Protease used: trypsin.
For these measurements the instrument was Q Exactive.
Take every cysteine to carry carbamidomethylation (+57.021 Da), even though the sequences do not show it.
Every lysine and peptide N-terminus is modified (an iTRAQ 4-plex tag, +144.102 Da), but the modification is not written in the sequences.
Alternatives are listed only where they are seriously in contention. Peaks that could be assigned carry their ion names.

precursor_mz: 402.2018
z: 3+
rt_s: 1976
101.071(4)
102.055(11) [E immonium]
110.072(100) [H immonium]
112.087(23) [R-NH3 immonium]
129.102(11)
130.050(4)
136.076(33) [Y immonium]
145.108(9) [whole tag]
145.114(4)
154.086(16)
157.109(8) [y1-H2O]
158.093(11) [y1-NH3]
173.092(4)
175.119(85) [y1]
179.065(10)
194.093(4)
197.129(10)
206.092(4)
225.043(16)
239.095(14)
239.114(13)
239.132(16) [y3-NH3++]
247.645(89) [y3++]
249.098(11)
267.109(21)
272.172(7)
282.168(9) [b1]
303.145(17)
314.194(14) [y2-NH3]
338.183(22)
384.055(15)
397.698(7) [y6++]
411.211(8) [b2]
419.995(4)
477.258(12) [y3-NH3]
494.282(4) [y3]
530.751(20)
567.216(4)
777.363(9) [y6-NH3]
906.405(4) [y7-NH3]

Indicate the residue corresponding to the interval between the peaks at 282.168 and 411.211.
A gap of 129.043 fits glutamate (E), residue mass 129.043.

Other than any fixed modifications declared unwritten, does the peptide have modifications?
Modifications to report: none.

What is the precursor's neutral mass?
Using (m/z − 1.00728) × 3, the mass is 1203.584 Da.

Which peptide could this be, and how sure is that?
HEANDYRR (98%)

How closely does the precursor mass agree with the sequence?
Calculated m/z 402.2028 implies an error of -2.6 ppm.